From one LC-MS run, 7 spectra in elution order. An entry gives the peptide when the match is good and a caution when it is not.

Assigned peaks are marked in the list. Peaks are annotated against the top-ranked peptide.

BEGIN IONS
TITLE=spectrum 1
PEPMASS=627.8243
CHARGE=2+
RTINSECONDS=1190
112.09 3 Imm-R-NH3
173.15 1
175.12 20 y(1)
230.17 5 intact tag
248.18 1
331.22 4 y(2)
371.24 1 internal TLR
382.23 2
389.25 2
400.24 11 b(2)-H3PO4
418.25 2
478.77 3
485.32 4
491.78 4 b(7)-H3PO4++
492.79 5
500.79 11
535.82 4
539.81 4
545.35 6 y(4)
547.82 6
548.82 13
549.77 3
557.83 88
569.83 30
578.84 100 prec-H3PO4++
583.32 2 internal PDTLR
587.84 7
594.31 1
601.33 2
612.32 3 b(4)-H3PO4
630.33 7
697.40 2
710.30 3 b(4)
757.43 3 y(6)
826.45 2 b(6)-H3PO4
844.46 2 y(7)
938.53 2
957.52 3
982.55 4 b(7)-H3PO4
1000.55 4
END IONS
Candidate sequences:
1. [TMT6plex]-T[Phospho]SPDTLRR, 0.75
2. [TMT6plex]-TS[Phospho]PDTLRR, 0.20
The doubt is over which residue is modified.

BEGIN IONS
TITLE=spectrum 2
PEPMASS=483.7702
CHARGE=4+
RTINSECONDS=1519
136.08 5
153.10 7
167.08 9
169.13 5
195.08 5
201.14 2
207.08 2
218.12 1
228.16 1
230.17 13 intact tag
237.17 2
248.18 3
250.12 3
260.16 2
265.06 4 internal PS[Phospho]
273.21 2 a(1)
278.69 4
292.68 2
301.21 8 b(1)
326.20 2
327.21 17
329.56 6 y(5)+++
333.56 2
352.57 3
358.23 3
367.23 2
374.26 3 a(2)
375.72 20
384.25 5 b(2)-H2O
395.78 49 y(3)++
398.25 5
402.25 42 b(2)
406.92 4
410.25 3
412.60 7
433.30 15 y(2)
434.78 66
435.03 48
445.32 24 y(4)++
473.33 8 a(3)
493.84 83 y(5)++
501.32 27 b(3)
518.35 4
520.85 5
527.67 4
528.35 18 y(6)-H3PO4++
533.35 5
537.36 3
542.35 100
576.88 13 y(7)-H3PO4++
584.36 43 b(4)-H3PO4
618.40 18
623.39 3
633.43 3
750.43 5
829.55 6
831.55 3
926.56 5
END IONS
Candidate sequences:
1. [TMT6plex]-ATVT[Phospho]PS[Phospho]PVK[TMT6plex]GK[TMT6plex], 0.99
Elemental formula: C72[13C]12H147N16[15N]3O27P2
Matched intensity: 48%
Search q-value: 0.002

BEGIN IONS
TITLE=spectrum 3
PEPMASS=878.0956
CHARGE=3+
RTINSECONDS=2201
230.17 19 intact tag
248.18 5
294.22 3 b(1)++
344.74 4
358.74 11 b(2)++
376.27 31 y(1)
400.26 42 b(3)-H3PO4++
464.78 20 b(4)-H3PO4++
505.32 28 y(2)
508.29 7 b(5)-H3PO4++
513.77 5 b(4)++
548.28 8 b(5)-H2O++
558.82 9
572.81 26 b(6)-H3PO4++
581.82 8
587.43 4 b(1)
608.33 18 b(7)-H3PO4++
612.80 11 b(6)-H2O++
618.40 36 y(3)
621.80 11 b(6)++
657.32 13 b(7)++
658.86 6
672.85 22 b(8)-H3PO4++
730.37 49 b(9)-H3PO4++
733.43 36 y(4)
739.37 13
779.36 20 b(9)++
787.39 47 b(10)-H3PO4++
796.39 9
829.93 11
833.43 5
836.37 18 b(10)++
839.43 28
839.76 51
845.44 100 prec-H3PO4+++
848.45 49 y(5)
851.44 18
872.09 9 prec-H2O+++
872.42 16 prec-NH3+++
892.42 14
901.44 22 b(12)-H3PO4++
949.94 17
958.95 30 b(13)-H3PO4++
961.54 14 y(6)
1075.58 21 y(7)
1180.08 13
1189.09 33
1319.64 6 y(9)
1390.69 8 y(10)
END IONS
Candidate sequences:
1. [TMT6plex]-K[TMT6plex]ET[Phospho]ESEAEDNLDDLEK[TMT6plex], 0.90
Elemental formula: C99[13C]12H182N22[15N]3O45P
Matched intensity: 76%
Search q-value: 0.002

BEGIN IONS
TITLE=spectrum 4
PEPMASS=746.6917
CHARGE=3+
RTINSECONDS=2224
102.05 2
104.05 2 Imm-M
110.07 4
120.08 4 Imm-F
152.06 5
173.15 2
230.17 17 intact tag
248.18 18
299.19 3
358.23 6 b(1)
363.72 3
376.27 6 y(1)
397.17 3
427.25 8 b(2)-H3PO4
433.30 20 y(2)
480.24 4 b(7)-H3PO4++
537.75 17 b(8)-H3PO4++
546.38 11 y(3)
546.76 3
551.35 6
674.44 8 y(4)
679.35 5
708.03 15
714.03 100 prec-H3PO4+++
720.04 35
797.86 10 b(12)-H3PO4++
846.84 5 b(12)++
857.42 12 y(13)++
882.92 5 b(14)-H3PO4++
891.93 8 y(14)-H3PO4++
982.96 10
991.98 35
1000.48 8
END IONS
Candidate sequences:
1. [TMT6plex]-QS[Phospho]SSSRDDNMFQIGK[TMT6plex], 0.80
2. [TMT6plex]-QSSS[Phospho]SRDDNMFQIGK[TMT6plex], 0.05
3. [TMT6plex]-QSS[Phospho]SSRDDNMFQIGK[TMT6plex], 0.05
4. [TMT6plex]-QSSSS[Phospho]RDDNMFQIGK[TMT6plex], 0.05
The doubt is over which residue is modified.

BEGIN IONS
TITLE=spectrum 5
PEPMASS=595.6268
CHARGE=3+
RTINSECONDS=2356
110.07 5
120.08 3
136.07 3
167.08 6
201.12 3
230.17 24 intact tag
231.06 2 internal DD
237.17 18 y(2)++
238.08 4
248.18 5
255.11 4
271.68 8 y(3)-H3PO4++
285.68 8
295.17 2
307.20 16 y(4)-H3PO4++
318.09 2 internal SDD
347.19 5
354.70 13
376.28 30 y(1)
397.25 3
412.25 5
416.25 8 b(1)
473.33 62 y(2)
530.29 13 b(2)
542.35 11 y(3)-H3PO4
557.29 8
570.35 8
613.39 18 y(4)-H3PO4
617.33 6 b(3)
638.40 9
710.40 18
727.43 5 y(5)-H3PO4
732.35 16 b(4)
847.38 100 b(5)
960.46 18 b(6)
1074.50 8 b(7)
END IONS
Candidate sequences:
1. [TMT6plex]-WNSDDLNAS[Phospho]PK[TMT6plex], 0.99
Elemental formula: C69[13C]8H120N17[15N]2O27P
Matched intensity: 76%
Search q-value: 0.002

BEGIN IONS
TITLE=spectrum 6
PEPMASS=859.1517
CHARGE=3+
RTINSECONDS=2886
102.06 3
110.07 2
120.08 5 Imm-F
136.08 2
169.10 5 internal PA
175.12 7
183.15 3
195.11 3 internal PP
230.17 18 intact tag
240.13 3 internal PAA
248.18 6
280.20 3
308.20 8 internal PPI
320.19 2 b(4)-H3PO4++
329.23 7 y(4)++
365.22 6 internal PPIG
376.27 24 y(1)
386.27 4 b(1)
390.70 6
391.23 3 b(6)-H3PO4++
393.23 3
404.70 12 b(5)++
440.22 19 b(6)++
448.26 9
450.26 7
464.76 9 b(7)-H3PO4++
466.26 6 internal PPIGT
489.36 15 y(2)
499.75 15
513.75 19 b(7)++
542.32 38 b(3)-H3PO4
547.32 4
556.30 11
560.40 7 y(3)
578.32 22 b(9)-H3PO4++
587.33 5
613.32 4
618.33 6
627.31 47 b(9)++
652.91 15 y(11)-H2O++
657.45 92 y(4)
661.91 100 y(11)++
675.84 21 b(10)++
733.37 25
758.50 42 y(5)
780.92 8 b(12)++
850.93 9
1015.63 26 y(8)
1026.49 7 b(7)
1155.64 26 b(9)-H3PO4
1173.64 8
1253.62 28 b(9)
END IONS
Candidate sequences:
1. [TMT6plex]-RSS[Phospho]PAAFINPPIGTVTPALK[TMT6plex], 0.80
2. [TMT6plex]-RS[Phospho]SPAAFINPPIGTVTPALK[TMT6plex], 0.20
The doubt is over which residue is modified.

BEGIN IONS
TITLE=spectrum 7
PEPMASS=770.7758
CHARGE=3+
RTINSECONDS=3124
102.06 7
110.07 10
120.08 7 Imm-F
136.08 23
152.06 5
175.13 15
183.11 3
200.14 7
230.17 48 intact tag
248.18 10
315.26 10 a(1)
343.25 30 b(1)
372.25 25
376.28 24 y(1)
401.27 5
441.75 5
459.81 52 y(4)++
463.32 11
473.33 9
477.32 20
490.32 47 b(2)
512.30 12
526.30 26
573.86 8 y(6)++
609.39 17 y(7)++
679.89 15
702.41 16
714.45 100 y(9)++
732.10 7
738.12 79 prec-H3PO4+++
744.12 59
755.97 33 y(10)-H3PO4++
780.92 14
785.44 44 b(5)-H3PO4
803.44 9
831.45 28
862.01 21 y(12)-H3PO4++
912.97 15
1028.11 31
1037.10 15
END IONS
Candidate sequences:
1. [TMT6plex]-LFPDT[Phospho]PLALDANK[TMT6plex]K[TMT6plex], 0.99
Elemental formula: C95[13C]12H176N20[15N]3O30P
Matched intensity: 56%
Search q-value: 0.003

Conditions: The sample material stems from Homo sapiens. Sample conditions: strain: NCI-H1155; material: cells; health: lung cancer cell line; dose: 1 µM; time: 3 h; extract: IMAC phosphopeptide enrichment; tmt channels: DMSO vehicle, foretinib, cabozantinib (duplicates each). The protease used was trypsin. For these measurements the instrument was Q Exactive.